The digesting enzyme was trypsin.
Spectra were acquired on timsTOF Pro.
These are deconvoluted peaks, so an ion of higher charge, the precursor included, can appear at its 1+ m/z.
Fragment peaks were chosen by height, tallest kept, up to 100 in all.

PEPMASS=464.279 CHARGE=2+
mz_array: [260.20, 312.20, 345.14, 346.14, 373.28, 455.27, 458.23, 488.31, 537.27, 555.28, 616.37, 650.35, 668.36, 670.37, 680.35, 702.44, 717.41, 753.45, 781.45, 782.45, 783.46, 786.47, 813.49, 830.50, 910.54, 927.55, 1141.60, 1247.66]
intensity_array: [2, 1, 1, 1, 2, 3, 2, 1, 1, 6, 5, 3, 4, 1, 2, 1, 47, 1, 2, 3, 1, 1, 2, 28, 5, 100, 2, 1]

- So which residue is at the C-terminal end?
  Lysine, symbol K.

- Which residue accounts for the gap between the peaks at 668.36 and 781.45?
  The gap equals 113.09 and corresponds to leucine or isoleucine (L/I), which has a residue mass of 113.08.

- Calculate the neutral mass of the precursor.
  The m/z less the proton mass (1.00728), all multiplied by 2, is 926.543 Da.

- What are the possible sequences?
    PLTQDLLK | 0.99

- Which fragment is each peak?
  927.55 prec | 717.41 y6 | 830.50 y7 | 555.28 b5 | 616.37 y5 | 668.36 b6 | 650.35 b6-H2O | 455.27 prec-H2O++ | 260.20 y2 | 373.28 y3 | 458.23 int. LTQD | 781.45 b7 | 753.45 a7 | 488.31 y4 | 537.27 b5-H2O | 345.14 int. TQD

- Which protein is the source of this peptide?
  Villin-1 (Vil1, Q62468), residues 274 to 281.

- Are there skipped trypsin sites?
  Zero missed sites.